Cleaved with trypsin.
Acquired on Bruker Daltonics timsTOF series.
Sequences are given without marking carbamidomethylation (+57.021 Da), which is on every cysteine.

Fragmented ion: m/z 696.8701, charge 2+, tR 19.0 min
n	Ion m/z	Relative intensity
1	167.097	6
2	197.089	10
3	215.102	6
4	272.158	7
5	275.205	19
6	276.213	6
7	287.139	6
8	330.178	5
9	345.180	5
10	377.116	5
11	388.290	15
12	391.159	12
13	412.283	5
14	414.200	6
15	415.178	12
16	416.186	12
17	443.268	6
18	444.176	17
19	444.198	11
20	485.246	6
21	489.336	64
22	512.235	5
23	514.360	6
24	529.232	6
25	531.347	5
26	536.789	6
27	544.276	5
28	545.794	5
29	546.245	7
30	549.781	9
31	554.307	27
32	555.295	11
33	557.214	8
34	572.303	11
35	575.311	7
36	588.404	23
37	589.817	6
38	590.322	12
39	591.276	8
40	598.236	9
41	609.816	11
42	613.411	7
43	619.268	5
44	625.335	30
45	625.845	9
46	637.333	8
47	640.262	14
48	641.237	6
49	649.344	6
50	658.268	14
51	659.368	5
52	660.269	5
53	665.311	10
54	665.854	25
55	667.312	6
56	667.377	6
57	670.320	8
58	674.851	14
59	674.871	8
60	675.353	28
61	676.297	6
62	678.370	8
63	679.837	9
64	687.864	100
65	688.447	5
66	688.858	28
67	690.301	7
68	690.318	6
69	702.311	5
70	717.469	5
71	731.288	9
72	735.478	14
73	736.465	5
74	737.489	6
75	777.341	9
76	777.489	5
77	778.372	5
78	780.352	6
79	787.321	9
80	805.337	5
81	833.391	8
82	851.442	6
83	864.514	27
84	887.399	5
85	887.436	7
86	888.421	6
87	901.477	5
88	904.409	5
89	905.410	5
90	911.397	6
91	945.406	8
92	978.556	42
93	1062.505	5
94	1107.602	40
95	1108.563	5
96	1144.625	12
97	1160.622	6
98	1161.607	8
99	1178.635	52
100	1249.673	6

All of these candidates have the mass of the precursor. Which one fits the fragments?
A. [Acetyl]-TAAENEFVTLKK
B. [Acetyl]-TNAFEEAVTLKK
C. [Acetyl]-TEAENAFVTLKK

A, namely [Acetyl]-TAAENEFVTLKK. b and y ions matched to peaks: 19 for A, 8 for B and 10 for C.

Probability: 0.85
Assignments:
197.09	b2-H2O+
215.10	b2+
275.21	y2+
388.29	y3+
391.16	int. NEF
415.18	b4+
489.34	y4+
529.23	b5+
545.79	y9-NH3++
554.31	y9++
588.40	y5+
589.82	y10++
625.34	y11++
640.26	b6-H2O+
641.24	b6-NH3+
658.27	b6+
687.86	parent-H2O++
717.47	y6-H2O+
735.48	y6+
777.34	a7+
787.32	b7-H2O+
805.34	b7+
864.51	y7+
904.41	b8+
905.41	b8+ M+1
978.56	y8+
1107.60	y9+
1160.62	y10-H2O+
1161.61	y10-NH3+
1178.64	y10+
1249.67	y11+